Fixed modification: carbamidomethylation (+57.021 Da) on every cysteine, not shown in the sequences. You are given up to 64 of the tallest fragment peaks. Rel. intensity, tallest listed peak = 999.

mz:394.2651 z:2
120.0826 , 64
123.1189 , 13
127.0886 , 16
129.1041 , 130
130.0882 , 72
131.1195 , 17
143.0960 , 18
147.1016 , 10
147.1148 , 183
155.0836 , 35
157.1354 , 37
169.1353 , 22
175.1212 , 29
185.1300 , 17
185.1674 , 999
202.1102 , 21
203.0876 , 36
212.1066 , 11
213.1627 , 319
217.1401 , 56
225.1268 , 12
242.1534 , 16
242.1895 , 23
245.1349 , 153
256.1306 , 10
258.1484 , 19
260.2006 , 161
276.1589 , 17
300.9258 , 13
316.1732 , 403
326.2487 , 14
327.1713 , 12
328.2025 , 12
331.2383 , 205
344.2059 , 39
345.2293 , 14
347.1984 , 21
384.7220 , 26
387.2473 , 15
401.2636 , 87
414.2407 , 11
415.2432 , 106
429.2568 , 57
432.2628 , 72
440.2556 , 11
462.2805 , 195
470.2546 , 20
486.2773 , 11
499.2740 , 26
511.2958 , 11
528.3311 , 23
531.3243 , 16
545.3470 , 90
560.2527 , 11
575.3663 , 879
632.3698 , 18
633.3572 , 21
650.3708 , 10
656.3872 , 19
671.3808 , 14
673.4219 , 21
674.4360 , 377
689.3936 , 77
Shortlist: {"IVLMAIK": "high"}
Molecular formula: C37H70N8O8S; Mass error: +15.1 ppm; Matched intensity: 82%; Cleavages seen: 6 of 6; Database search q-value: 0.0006; Observed mass: 786.516 Da; Order not fixed by the main ion series: none
Peak identities: {"185.1674": "a2", "575.3663": "y5", "316.1732": "LMA internal", "674.4360": "y6", "213.1627": "b2", "331.2383": "y3", "462.2805": "y4", "147.1148": "y1", "260.2006": "y2", "245.1349": "LM internal", "129.1041": "y1-H2O", "415.2432": "VLMA internal", "130.0882": "y1-NH3", "429.2568": "LMAI internal", "217.1401": "LM-CO internal", "344.2059": "VLM internal", "157.1354": "AI-CO internal", "203.0876": "MA internal", "528.3311": "b5", "242.1895": "y2-H2O", "185.1300": "AI internal", "326.2487": "b3"}

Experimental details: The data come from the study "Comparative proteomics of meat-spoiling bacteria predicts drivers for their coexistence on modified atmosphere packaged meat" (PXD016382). Conditions of this sample: material: bacterial cells; medium: meat simulation medium; time: exponential growth phase. The protease used was trypsin. Spectra from Q Exactive HF-X, fragmentation method HCD.